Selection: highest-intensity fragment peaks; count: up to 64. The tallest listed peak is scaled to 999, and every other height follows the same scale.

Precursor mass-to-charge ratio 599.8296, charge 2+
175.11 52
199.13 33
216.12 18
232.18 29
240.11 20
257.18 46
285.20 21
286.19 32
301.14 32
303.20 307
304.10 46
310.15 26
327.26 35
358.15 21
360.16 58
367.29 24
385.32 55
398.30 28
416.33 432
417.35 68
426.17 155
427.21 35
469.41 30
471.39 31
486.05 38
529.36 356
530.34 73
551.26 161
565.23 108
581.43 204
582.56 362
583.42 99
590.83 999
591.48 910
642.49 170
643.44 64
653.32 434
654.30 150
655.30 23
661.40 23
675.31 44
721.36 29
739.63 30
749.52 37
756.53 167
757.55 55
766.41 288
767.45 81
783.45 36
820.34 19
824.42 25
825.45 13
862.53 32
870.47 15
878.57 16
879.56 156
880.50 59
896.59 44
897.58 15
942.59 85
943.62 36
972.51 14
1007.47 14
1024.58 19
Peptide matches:
1. QQE[Carbamidomethyl]NLLIQR - 90%
Mods: carbamidomethylation on E3; Backbone bonds with an ion: 7 of 8; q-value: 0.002; Protein's organism: Saccharomyces cerevisiae; Residues whose order the peaks leave open: none
Fragment annotation:
175.11 52 y1
199.13 33 unassigned
216.12 18 unassigned
232.18 29 unassigned
240.11 20 b2-NH3
257.18 46 b2
285.20 21 y2-H2O
286.19 32 y2-NH3
301.14 32 unassigned
303.20 307 y2
304.10 46 unassigned
310.15 26 unassigned
327.26 35 unassigned
358.15 21 unassigned
360.16 58 unassigned
367.29 24 unassigned
385.32 55 unassigned
398.30 28 y3-H2O
416.33 432 y3
417.35 68 y3 isotope
426.17 155 b3-NH3
427.21 35 b3-NH3 isotope
469.41 30 unassigned
471.39 31 unassigned
486.05 38 unassigned
529.36 356 y4
530.34 73 y4 isotope
551.26 161 unassigned
565.23 108 unassigned
581.43 204 unassigned
582.56 362 unassigned
583.42 99 unassigned
590.83 999 p-H2O 2+
591.48 910 unassigned
642.49 170 y5
643.44 64 y5 isotope
653.32 434 b5-NH3
654.30 150 b5-NH3 isotope
655.30 23 unassigned
661.40 23 unassigned
675.31 44 unassigned
721.36 29 unassigned
739.63 30 unassigned
749.52 37 unassigned
756.53 167 y6
757.55 55 y6 isotope
766.41 288 b6-NH3
767.45 81 b6-NH3 isotope
783.45 36 b6
820.34 19 unassigned
824.42 25 unassigned
825.45 13 unassigned
862.53 32 unassigned
870.47 15 unassigned
878.57 16 b7-H2O
879.56 156 b7-NH3
880.50 59 b7-NH3 isotope
896.59 44 b7
897.58 15 b7 isotope
942.59 85 y7
943.62 36 y7 isotope
972.51 14 unassigned
1007.47 14 unassigned
1024.58 19 b8

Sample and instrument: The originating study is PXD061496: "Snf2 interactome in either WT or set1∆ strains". Sample: Saccharomyces cerevisiae. The study asks whether the histone H3K4 methyltransferase complex SET1C/COMPASS interacts with and methylates the SWI/SNF remodeler subunit Snf2 in vivo. GFP-tagged Snf2 was affinity-purified with GFP nanobodies from wild-type and set1 deletion yeast strains (three biological replicates each, plus untagged controls), and co-purifying proteins and modifications were identified by LC-MS/MS. Recorded for this sample: material: Snf2-GFP affinity purification; extract: GFP nanobody pull-down, in-gel trypsin digest. Digestion enzyme: trypsin. Tandem mass spectra were obtained on Orbitrap Fusion. Fragment m/z values are accurate only to about 0.5.